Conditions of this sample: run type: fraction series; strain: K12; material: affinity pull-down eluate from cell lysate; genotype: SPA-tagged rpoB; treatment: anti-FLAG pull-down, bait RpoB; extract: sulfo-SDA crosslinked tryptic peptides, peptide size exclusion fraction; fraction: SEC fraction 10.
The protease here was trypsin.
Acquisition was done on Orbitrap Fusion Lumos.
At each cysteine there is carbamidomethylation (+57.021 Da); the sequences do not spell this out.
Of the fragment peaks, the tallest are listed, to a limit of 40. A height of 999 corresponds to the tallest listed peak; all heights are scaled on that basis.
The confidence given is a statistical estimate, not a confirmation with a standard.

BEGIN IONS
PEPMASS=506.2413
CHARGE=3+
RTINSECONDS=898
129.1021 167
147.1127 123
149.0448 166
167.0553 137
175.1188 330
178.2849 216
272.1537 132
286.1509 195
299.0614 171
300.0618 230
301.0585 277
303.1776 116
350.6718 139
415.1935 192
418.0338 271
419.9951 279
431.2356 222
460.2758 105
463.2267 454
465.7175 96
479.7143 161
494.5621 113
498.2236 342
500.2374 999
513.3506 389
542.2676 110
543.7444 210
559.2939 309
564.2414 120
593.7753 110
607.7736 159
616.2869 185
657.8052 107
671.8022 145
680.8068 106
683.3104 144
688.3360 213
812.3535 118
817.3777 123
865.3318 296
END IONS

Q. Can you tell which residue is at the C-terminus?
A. Arginine [R].

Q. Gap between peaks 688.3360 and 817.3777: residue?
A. The difference is 129.0417, which corresponds to glutamate (E), residue mass 129.0426.

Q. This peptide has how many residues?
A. 11 amino acid residues.

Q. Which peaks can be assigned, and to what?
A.
m/z 175.1188: y1 +R
m/z 303.1776: y2 +Q
m/z 431.2356: y3 +Q
m/z 559.2939: y4 +Q
m/z 688.3360: y5 +E
m/z 817.3777: y6 +E
m/z 616.2869: y9++ +REE
m/z 463.2267: y10+++ +R
m/z 286.1509: b2 +ER
m/z 350.6718: b5++ +REE
m/z 415.1935: b6++ +E
m/z 479.7143: b7++ +E
m/z 543.7444: b8++ +Q
m/z 607.7736: b9++ +Q
m/z 671.8022: b10++ +Q
m/z 542.2676: y4-NH3
m/z 683.3104: b5-NH3
m/z 812.3535: b6-NH3
m/z 500.2374: precursor-H2O+++

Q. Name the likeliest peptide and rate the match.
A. ERREEEEQQQR (99%)